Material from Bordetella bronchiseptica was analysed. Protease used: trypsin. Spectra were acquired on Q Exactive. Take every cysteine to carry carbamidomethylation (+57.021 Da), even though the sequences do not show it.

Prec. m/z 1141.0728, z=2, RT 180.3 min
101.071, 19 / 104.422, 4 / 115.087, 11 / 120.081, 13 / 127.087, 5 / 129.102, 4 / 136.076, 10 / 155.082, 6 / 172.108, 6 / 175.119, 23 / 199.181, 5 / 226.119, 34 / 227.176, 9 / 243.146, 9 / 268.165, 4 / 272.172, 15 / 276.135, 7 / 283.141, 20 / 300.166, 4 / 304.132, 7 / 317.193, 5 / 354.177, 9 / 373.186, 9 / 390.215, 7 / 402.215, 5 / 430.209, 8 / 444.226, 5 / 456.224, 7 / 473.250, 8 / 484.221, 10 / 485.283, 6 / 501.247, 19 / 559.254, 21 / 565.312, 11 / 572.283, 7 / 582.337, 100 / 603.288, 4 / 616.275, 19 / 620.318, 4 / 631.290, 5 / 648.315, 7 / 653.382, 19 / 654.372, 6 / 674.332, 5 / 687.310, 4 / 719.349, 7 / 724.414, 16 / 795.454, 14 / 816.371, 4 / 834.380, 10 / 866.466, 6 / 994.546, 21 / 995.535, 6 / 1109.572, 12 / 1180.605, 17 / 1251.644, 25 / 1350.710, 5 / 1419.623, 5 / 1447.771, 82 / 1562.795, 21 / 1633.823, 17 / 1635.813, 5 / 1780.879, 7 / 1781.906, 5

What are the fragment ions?
immonium Q 101.07 | immonium F 120.08 | int(GP-CO) 127.09 | int(GP) 155.08 | y1+ 175.12 | int(PQ) 226.12 | int(PVA) 268.17 | b3+ 276.14 | int(GPQ) 283.14 | y3-NH3+ 300.17 | y3+ 317.19 | int(AGPQ) 354.18 | b4+ 373.19 | int(GPQF) 430.21 | int(PQFA) 444.23 | a5+ 473.25 | b5-NH3+ 484.22 | y5+ 485.28 | b5+ 501.25 | int(PQFAD) 559.25 | y6-NH3+ 565.31 | y6+ 582.34 | a6+ 620.32 | b6-NH3+ 631.29 | b6+ 648.32 | y7+ 653.38 | b7+ 719.35 | y8+ 724.41 | y9+ 795.45 | b8-H2O+ 816.37 | b8+ 834.38 | y11+ 994.55 | y12+ 1109.57 | y13+ 1180.61 | y14+ 1251.64 | y15+ 1350.71 | y16+ 1447.77 | y17+ 1562.80 | y18+ 1633.82 | y19+ 1780.88

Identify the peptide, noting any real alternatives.
FAGPQFADPVAADQAAAAPPAAAR
Estimated confidence: confident, 99%

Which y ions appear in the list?
y1, y3, y5, y6, y7, y8, y9, y11, y12, y13, y14, y15, y16, y17, y18 and y19.

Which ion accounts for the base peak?
The signal at m/z 582.337 corresponds to y6+, namely the last 6 residues (PPAAAR), charge 1+.

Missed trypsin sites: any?
Count: 0.

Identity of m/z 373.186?
The peak at m/z 373.186 is b4+: the first 4 residues (FAGP), charge 1+.